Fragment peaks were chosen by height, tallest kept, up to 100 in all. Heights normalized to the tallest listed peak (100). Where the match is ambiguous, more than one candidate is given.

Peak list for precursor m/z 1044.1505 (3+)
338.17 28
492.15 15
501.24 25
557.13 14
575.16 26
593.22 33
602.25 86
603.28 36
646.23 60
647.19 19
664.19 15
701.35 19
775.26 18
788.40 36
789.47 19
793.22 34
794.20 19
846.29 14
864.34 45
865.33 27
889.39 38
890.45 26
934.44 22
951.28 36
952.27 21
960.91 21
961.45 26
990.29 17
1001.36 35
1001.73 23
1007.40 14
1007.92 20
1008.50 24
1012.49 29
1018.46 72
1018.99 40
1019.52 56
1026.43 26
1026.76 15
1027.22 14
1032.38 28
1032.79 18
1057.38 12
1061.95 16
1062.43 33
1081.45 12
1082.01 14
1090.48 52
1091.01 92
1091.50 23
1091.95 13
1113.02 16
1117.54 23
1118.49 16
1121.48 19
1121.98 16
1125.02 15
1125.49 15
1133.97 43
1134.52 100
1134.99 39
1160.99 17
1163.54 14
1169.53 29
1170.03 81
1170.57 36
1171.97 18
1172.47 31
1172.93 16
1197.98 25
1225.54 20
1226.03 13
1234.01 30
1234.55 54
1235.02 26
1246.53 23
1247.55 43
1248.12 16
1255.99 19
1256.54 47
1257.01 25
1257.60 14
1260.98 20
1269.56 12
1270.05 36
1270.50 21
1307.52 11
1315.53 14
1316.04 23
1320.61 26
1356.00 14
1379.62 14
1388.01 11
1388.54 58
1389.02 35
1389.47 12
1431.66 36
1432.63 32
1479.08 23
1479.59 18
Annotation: 338.17 [y2]; 492.15 [b5]; 501.24 [y3]; 575.16 [b6-H2O]; 593.22 [b6]; 602.25 [y4]; 603.28 [y4 iso1]; 646.23 [b7-H2O]; 647.19 [b7-H2O iso1]; 664.19 [b7]; 701.35 [y5]; 775.26 [b8-H2O]; 788.40 [y6]; 789.47 [y6 iso1]; 793.22 [b8]; 794.20 [b8 iso1]; 846.29 [b9-H2O]; 864.34 [b9]; 865.33 [b9 iso1]; 889.39 [y7]; 890.45 [y7 iso1]; 951.28 [b10]; 952.27 [b10 iso1]; 961.45 [y14²⁺]; 1007.92 [b18²⁺]; 1008.50 [b11]; 1018.46 [y8]; 1018.99 [y15²⁺]; 1062.43 [y16²⁺]; 1091.01 [y17²⁺]; 1117.54 [y9]; 1118.49 [y9 iso1]; 1121.48 [b20²⁺]; 1134.52 [y18²⁺]; 1170.03 [y19²⁺]; 1172.47 [b21²⁺]; 1234.55 [y20²⁺]; 1246.53 [y10]; 1270.05 [y21²⁺]; 1316.04 [b24²⁺]; 1320.61 [y22²⁺]; 1431.66 [y12]; 1432.63 [y12 iso1]
Ranked matches:
1. (ac)-SGSM(ox)ATAEASGSDGK(tmtpro)GQEVETSVTYYR | near certain
Chemical formula: C123[13C]7H205N33[15N]2O52S | Theoretical neutral mass: 3129.4369 Da | Intensity explained: 54% | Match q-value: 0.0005 | Protein: Cytochrome b5 type B (CYB5B, O43169)

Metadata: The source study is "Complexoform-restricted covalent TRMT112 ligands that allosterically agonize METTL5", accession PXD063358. Sample organism: Homo sapiens. Sample details: strain: Ramos; material: cells; extract: streptavidin enrichment of probe-labelled proteins (protein-directed ABPP); method: TMT multiplex, MS3, Orbitrap; multiplexed conditions: DMSO or competitors FWG-1A, FWG-1B, FWG-2A, FWG-2B (50 µM, 3 h) followed by alkyne probes FWG-3A, FWG-3B, FWG-4A, FWG-4B (10 µM, 1 h); fraction: 10. Proteolytic enzyme: trypsin. MS2 fragmentation method: CID. Fragment tolerance: 0.5 m/z.